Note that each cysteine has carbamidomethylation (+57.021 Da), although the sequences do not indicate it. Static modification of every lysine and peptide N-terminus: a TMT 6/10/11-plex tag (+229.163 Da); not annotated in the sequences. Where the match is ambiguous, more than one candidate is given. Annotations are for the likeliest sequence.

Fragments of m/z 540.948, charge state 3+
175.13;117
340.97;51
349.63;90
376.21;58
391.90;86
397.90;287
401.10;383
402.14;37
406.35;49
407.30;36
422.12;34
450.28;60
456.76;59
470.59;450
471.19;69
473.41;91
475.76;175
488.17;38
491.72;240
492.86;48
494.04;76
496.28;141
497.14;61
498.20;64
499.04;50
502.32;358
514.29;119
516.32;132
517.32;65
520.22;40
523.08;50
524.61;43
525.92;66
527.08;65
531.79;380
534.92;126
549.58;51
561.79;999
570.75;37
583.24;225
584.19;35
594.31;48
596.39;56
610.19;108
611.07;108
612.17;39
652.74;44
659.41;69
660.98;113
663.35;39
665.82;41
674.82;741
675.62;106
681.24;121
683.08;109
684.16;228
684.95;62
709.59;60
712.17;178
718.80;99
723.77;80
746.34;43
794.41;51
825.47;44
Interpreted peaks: 175.13 -> y1, 349.63 -> b5++, 401.10 -> y3, 402.14 -> y3 isotope, 456.76 -> y8-H3PO4++, 470.59 -> b7++, 534.92 -> precursor-H2O+++, 561.79 -> b9-H3PO4++, 583.24 -> y5-H3PO4, 584.19 -> y5-H3PO4 isotope, 594.31 -> b4-NH3, 611.07 -> b9++ or b4, 659.41 -> b10++, 674.82 -> b11-H3PO4++, 681.24 -> y5, 723.77 -> b11++, 825.47 -> y7-H3PO4
Sequence: RPGASLELS[Phospho]PER
Posterior probability: 99%
Also possible: nothing close
Modified residues: phosphorylation on S9
Formula: C63[13C]4H115N19[15N]O24P
Monoisotopic mass: 1619.8235 Da
Share of listed intensity explained: 45%
Cleavages seen: 5 of 11
From protein: Hydroxyproline dehydrogenase (PRODH2, Q9UF12)
Residues: 179-190
Species: Homo sapiens
Observed mass: 1619.822 Da
Residues whose order the peaks leave open: R1-S5, L6-E7, L8-S9

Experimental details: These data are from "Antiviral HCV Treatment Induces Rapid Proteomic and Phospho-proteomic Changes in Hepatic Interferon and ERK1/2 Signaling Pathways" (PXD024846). Biological source: Homo sapiens. Analysis was carried out on Orbitrap Fusion. Low-resolution MS/MS; allow 0.5 m/z on fragment masses.